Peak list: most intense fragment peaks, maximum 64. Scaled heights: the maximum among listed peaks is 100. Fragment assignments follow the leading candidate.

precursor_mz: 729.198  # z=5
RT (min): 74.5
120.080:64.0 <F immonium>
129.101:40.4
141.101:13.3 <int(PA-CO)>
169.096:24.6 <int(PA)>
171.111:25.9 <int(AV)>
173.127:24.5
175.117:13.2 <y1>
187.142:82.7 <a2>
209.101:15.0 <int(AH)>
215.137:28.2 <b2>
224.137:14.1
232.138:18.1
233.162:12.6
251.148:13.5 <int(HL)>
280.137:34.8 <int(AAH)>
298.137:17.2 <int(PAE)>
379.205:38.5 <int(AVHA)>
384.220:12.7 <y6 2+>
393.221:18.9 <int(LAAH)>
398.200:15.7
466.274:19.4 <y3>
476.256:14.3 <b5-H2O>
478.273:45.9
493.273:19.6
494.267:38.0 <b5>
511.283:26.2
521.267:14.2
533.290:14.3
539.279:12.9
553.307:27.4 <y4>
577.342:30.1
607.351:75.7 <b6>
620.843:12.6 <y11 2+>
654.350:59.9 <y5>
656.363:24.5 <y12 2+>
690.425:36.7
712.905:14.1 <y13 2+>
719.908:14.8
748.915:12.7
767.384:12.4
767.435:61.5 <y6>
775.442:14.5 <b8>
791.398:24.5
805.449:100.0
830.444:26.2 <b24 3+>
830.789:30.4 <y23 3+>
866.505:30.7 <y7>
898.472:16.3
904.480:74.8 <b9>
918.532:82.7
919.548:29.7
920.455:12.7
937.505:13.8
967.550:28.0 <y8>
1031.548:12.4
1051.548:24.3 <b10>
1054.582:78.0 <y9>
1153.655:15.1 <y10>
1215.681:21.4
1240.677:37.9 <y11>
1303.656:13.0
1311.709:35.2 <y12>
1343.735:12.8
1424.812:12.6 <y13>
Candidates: {"TLAAHLPAEFTPAVHASLDKFLASVSTVLTSKYR": "99%"}
PTMs: none
Cleavages seen: 19 of 33
From protein: Hemoglobin subunit alpha (HBA1, P69905)
Observed mass: 3640.954 Da

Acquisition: The sample was obtained from Homo sapiens. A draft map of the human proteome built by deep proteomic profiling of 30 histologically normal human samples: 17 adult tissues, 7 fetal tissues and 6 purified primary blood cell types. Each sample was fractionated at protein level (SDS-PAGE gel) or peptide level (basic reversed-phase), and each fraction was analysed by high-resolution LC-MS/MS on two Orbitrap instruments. Recorded for this sample: clinical group: histologically normal; time: fetal; material: liver; extract: basic reversed-phase peptide fractionation; method: basic reversed-phase fractionation, LTQ Orbitrap Elite; fraction: 04. Fragmentation technique: HCD.